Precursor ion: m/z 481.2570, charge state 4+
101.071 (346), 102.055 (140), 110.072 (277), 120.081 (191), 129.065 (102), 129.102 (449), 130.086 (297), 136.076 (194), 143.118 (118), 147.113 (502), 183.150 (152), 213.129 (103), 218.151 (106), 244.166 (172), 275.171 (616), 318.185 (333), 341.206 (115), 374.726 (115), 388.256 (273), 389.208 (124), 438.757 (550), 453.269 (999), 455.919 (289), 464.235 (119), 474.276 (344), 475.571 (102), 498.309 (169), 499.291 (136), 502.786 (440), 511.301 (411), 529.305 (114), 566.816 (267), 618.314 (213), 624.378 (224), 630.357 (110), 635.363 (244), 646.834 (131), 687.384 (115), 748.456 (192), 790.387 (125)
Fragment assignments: 147.113 (y1 +K); 218.151 (y2 +A); 275.171 (y3 +G); 388.256 (y4 +I); 630.357 (y6 +NQ); 687.384 (y7 +G); 790.387 (y8 +C); 475.571 (y14+++); 498.309 (b4); 635.363 (b5 +H); 318.185 (b5++); 748.456 (b6 +I); 374.726 (b6++); 438.757 (b7++ +Q); 474.276 (b8++ +A); 502.786 (b9++ +G); 566.816 (b10++ +Q); 618.314 (b11++ +C); 646.834 (b12++ +G); 129.102 (y1-H2O); 130.086 (y1-NH3); 499.291 (y5-NH3); 129.065 (internal-AG); 101.071 (immonium Q); 102.055 (immonium E); 110.072 (immonium H)
Match: REIVHIQAGQCGNQIGAK, 50%; REIVHLQAGQCGNQIGAK, 50%
Observed mass: 1920.999 Da

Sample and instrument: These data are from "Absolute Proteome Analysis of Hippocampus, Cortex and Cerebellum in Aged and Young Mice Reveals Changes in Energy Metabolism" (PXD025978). The sample is from Mus musculus. Enzyme used for proteolysis: trypsin. The mass spectrometer used was Q Exactive HF, with HCD as the fragmentation method.